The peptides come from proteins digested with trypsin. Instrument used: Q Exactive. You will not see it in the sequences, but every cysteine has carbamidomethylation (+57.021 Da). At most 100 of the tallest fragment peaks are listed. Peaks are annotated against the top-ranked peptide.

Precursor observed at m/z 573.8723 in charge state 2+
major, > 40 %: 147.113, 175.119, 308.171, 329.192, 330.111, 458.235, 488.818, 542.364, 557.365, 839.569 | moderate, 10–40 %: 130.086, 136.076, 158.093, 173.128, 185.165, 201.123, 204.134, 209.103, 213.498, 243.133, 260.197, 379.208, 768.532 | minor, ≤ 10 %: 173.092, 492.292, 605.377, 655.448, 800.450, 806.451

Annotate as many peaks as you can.
y1+ (147.113), y2+ (204.134), y5+ (542.364), y6+ (655.448), y7+ (768.532), y8+ (839.569), y9++ (488.818), b3+ (308.171), b4+ (379.208), b5+ (492.292), b6+ (605.377), y1-NH3+ (130.086), internal AH (209.103)

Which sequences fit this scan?
VAHAILPIKGK
Probability correct: 99%

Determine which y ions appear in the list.
y1, y2, y5, y6, y7, y8 and y9.

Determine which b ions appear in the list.
b3, b4, b5 and b6.

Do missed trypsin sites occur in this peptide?
1, after K9.

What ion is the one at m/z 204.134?
m/z 204.134 corresponds to y2+, i.e. the last 2 residues (GK), charge 1+.